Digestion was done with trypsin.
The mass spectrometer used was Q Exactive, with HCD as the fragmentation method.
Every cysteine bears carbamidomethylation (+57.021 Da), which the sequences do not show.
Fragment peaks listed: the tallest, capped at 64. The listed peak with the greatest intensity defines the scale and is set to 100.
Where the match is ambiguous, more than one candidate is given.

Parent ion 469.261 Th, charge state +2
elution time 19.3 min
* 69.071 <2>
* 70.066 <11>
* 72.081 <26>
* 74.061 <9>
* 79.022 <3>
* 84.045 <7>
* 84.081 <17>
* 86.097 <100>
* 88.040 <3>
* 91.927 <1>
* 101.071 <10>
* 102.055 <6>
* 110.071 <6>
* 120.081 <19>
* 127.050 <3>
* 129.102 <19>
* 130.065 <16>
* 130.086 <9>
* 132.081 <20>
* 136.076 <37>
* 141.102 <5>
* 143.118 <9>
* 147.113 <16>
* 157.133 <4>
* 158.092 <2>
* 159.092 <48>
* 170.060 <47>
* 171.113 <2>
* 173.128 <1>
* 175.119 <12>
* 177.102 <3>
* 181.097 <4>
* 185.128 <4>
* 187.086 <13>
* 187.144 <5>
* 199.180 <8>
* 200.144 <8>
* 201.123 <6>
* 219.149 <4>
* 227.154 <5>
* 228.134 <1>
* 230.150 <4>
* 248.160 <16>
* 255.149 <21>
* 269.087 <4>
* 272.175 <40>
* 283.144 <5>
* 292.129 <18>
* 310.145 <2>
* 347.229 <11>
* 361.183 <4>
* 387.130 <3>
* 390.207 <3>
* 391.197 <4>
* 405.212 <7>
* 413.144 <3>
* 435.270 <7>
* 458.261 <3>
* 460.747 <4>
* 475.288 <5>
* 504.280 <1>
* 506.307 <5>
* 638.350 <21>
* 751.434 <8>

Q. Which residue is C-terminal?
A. Lysine, K.

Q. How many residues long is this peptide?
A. Its length is 7 residues.

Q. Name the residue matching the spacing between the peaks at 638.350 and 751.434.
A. Here the gap is 113.084, a match for leucine or isoleucine (L/I) with its residue mass of 113.084.

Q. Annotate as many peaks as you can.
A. y1 = 147.113 | y2 = 248.160 | y3 = 347.229 | y4 = 475.288 | y5 = 638.350 | y6 = 751.434 | y1-H2O = 129.102 | y1-NH3 = 130.086 | y2-H2O = 230.150 | y4-NH3 = 458.261 | a2 = 272.175 | parent-NH3^2 = 460.747 | int(VT-CO) = 173.128 | int(VT) = 201.123 | int(QV) = 228.134 | int(YQ) = 292.129 | int(YQV) = 391.197 | int(IYQ) = 405.212 | int(IYQV) = 504.280 | imm. V = 72.081 | imm. T = 74.061 | imm. Q-NH3 = 84.045 | imm. K-NH3 = 84.081 | imm. L/I = 86.097 | imm. Q = 101.071 | imm. Y = 136.076 | imm. W = 159.092

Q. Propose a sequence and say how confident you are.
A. WIYQVTK
Confidence: 99%